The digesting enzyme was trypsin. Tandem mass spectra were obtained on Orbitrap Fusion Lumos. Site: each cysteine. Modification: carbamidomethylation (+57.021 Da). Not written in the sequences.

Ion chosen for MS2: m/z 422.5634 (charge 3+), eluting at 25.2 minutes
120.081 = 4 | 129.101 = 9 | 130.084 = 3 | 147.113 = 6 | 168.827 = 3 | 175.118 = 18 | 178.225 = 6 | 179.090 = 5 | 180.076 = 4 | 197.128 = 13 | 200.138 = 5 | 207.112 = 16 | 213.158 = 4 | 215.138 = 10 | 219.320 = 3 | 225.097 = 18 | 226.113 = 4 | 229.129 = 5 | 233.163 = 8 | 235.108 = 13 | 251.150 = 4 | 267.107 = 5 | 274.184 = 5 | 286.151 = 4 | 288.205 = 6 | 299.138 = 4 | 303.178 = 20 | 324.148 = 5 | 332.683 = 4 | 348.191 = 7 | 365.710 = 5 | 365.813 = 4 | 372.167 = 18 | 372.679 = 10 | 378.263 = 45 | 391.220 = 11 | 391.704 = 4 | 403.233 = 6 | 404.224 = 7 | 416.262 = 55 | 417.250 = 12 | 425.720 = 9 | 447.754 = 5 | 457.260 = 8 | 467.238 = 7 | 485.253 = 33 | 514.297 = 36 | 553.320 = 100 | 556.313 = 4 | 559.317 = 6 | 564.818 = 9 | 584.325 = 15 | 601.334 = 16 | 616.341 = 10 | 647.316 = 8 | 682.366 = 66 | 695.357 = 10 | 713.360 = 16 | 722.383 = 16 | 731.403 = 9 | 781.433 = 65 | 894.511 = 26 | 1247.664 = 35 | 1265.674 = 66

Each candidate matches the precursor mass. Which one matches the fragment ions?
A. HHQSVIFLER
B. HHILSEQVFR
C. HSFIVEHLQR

Candidate C. Ion types: b and y; matched: 3 for A, 3 for B and 16 for C.

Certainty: confident, 99%
Peaks accounted for:
553.320	y4
1265.674	prec
682.366	y5
781.433	y6
416.262	y3
485.253	b4
894.511	y7
303.178	y2
372.167	b3
225.097	b2
175.118	y1
207.112	SF-CO internal
713.360	b6
584.325	b5
235.108	SF internal
391.220	y6++
695.357	b6-H2O
564.818	y9++
425.720	b7++
348.191	SFI internal
467.238	b4-H2O
267.107	EH internal
447.754	y7++
286.151	y2-NH3
332.683	y5-H2O++
120.081	imm F
251.150	HL internal
213.158	IV internal